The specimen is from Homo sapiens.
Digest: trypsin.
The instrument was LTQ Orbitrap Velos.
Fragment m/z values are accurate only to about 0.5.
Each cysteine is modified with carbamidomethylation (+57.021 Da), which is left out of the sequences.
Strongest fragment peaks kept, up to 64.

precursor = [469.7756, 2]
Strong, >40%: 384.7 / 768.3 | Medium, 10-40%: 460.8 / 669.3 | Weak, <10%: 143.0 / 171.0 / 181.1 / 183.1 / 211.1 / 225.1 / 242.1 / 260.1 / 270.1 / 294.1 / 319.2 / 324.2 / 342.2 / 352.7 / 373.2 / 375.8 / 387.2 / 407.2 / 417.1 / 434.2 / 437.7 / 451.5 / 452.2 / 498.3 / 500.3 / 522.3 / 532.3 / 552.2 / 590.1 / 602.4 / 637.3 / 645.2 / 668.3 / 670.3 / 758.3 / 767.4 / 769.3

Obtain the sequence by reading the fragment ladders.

A precursor at m/z 469.7756 with charge 2+ means a neutral mass of 937.537 Da.

The y series goes from the C-terminus, and its starting value is water plus a proton (19.018):
y? 181.1: +162.1 = an unread stretch
y? 294.1: +113.0 = L/I
y? 407.2: +113.1 = L/I
y? 522.3: +115.1 = D
y? 669.3: +147.0 = perhaps F, or M(+15.99)
y? 768.3: +99.0 = V
From the last y ion to the whole peptide (MH+): 170.2 = tentatively A + V, or G + L/I, order unknown

b ions, from the N-terminus, starting at a proton (1.007):
b2 171.0: +170.0 = tentatively A + V, or G + L/I, order unknown
b3 270.1: +99.1 = V
b4 417.1: +147.0 = perhaps F, or M(+15.99)
b5 532.3: +115.2 = D
b6 645.2: +112.9 = L/I
b7 758.3: +113.1 = L/I
What remains between the final b ion and the whole peptide (MH+, less water)? 162.2 = an unread stretch

From these steps alone: <gap 170.0>V<gap 147.0>DLL<gap 162.1>. Read L as L or I.

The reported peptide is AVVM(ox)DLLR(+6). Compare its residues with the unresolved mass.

170.0: AV, 170.106 by calculation
147.0: M(ox), 147.035 by calculation
162.1: R(+6), 162.121 by calculation
The peptide's calculated mass is 937.536 Da.

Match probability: 0.99
Matched peaks: 384.7: y6++, 768.3: y6, 669.3: y5, 460.8: precursor-H2O++, 171.0: b2, 522.3: y4, 434.2: y7++, 758.3: b7, 294.1: y2, 769.3: y6 isotope, 417.1: b4, 270.1: b3, 181.1: y1, 143.0: a2, 645.2: b6, 407.2: y3, 670.3: y5 isotope, 242.1: a3, 532.3: b5